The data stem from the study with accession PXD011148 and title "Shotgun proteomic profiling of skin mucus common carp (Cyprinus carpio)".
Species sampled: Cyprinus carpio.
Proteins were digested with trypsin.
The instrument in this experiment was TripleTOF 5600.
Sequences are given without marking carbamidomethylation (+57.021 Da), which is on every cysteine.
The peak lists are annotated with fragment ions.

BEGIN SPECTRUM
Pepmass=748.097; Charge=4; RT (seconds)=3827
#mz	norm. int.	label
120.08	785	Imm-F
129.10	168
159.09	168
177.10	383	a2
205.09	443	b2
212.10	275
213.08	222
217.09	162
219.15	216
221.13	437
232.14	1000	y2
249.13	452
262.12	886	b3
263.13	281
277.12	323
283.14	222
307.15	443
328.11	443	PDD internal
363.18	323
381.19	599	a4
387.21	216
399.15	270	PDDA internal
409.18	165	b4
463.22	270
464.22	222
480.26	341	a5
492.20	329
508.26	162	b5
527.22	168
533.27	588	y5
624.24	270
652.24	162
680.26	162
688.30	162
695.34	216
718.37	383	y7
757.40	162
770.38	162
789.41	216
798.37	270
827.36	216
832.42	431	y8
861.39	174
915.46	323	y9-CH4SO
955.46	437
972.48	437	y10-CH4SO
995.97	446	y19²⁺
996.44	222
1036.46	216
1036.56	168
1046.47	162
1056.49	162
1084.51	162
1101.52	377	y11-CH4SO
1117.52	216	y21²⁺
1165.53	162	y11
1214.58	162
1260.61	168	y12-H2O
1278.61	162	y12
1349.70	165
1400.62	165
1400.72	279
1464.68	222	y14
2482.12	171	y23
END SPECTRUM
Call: GFGFVTFENPDDAKDALEGM(ox)NGKSVDGR
Posterior probability: 90%
Modified residues: oxidation on M20
Chemical formula: C128H193N35O46S
Theoretical neutral mass: 2988.3560 Da
Explained intensity: 51%
Cleavages seen: 13 of 27
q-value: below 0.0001